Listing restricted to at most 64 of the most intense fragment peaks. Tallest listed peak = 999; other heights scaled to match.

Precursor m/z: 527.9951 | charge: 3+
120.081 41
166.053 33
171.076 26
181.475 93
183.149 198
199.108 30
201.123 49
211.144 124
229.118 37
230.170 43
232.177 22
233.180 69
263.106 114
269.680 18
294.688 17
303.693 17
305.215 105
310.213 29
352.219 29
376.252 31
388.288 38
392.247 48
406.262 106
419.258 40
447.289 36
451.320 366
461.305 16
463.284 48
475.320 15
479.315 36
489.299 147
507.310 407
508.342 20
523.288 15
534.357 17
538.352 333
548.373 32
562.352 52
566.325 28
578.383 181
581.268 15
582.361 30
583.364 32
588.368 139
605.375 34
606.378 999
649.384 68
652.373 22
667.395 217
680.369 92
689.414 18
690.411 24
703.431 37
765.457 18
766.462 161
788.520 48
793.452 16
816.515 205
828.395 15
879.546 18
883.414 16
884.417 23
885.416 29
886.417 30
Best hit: (tmtpro)-TTVPIVESK(tmtpro) (confidence 99%)
Error: +0.0 ppm
Bond coverage: 8 of 8
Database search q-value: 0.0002
Measured neutral mass: 1580.963 Da
Stretches of unproven order: none
Fragment annotation: 183.149 = int(PI-CO), 201.123 = int(TV), 211.144 = int(PI), 229.118 = int(VE), 269.680 = y2 2+, 305.215 = intact tag, 310.213 = int(VPI), 406.262 = b1, 451.320 = y1, 479.315 = a2, 489.299 = b2-H2O, 507.310 = b2, 538.352 = y2, 578.383 = a3, 588.368 = b3-H2O, 606.378 = b3, 649.384 = y3-H2O, 667.395 = y3, 703.431 = b4, 766.462 = y4, 788.520 = a5, 816.515 = b5, 879.546 = y5

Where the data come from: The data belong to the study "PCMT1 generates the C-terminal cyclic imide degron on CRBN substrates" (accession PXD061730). The study's record names Homo sapiens and Mus musculus. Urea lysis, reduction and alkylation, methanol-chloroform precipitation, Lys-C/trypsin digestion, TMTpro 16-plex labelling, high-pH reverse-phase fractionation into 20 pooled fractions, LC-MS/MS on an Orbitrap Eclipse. Conditions of this sample: run type: fraction series; material: hippocampus; tmt channels: wild type and Crbn knockout mice (4 each); fraction: 10. Protein digestion was performed with trypsin. Acquisition details: instrument Orbitrap Eclipse, fragmentation HCD.